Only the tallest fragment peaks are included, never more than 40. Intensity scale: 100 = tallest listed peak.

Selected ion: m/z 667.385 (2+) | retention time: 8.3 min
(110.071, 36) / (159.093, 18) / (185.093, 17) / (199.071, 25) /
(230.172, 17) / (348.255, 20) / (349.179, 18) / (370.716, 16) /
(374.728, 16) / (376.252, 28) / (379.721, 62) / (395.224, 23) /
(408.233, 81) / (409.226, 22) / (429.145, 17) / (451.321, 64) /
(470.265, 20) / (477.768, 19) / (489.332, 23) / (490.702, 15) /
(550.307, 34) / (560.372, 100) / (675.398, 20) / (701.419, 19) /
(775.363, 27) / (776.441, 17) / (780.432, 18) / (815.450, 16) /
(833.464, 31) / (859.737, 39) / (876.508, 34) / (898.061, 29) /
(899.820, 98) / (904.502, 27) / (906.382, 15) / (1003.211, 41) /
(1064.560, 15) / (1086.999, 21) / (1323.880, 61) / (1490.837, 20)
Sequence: [TMTpro]-AIADTGANVVV
How sure: 0.99
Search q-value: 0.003
Protein: T-complex protein 1 subunit theta (CCT8, P50990)
Location: 282-292
Termini: one end was not made by the enzyme
Peak identities: 376.252 [b1]; 489.332 [b2]; 560.372 [b3]; 675.398 [b4]; 776.441 [b5]; 833.464 [b6]; 904.502 [b7]; 815.450 [b6-18]; 348.255 [a1]; 876.508 [a7]

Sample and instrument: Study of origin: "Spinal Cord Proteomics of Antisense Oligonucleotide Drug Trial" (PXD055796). Sample organism: Homo sapiens. The digesting enzyme was trypsin. The spectra come from Orbitrap Astral, and fragmentation was by HCD.